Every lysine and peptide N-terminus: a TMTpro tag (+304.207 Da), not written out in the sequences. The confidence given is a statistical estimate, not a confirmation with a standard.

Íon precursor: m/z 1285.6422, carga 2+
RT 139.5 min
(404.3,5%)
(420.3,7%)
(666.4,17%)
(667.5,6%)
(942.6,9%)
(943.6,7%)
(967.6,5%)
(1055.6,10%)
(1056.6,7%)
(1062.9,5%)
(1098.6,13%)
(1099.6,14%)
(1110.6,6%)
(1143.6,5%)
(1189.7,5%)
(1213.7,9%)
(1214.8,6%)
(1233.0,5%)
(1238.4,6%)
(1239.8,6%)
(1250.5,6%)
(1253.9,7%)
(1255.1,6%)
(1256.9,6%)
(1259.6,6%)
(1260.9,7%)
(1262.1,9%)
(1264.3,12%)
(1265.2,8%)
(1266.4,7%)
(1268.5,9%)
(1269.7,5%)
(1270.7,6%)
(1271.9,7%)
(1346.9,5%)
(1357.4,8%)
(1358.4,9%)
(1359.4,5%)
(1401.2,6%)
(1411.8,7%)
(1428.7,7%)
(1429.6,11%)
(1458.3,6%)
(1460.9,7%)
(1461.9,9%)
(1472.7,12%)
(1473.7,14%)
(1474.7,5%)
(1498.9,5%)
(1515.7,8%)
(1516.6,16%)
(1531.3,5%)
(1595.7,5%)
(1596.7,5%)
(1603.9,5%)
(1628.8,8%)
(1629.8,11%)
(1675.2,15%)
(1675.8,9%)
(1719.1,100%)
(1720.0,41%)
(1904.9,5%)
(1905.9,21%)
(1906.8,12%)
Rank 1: VFDFELSSQDMTTLLSYNR
Certainty: 0.90
Modifications: only the fixed ones
Calculated mass: 2569.2695 Da
Precursor error: +0.1 ppm
Explained intensity: 24%
Cleavages seen: 8 of 18
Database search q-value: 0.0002
Source protein: Aldo-keto reductase family 1 member B1 (AKR1B1, P15121)
Position in protein: 276-294
Organism: Homo sapiens
Measured neutral mass: 2569.270 Da
Order not shown by the fragments: F2-D3, F4-E5, S8-Q9, T12-R19
Marked peaks: 666.4 = b(3), 1473.7 = b(10) 13C, 1098.6 = y(9), 1472.7 = b(10), 1055.6 = b(6), 942.6 = b(5), 1213.7 = y(10), 1515.7 = y(13), 1628.8 = y(14), 1411.8 = y(12)-NH3, 1056.6 = b(6) 13C, 1428.7 = y(12), 667.5 = b(3) 13C, 1214.8 = y(10) 13C, 1904.9 = y(16), 967.6 = y(8), 1603.9 = b(11), 404.3 = b(1)

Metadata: This one is from Homo sapiens. The sample: strain: HEK293T; material: cultured cells; extract: AHA-labelled newly synthesized proteins, streptavidin enrichment. Proteins were digested with trypsin. Mass spectrometer: Orbitrap Fusion Lumos. Fragmentation method: CID. Fragment masses are of low resolution, good to about 0.5 m/z.